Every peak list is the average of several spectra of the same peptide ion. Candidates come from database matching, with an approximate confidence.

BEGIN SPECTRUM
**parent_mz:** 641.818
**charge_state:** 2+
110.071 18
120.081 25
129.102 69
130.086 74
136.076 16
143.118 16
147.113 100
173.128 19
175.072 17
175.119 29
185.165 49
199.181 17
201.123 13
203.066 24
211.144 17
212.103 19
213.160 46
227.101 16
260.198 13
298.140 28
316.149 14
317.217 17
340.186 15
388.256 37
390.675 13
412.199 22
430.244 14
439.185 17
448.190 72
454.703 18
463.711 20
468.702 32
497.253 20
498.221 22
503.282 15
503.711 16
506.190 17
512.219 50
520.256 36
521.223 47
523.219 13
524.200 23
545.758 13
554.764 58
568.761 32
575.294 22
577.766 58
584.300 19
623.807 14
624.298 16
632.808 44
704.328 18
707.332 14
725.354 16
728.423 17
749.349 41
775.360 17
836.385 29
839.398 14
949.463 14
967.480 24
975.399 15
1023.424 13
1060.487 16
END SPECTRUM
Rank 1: DSILEAIDAGIK with a potassium ion in place of a proton (+37.956 Da); the site is not settled
Conf.: 0.99
From protein: Succinate--CoA ligase [ADP-forming] subunit alpha (sucD, P0AGE9); Protein positions: 80-91; Organism: Escherichia coli
Peak identities: 147.113 (y1+); 130.086 (y1-NH3+); 129.102 (y1-H2O+); 632.808 (precursor-H2O++); 388.256 (y4+); 836.385 (y8-H2O+); 298.140 (b3-H2O+); 203.066 (b2+); 967.480 (y9+); 524.200 (y5-NH3+); 575.294 (y11-H2O++); 584.300 (y11++); 317.217 (y3+); 175.072 (a2+); 725.354 (y7+); 949.463 (y9-H2O+); 707.332 (y7-H2O+); 316.149 (b3+); 1023.424 (b10+); 523.219 (y5-H2O+); 260.198 (y2+)

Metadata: The sample was obtained from Escherichia coli. The experiment used HCD for fragmentation.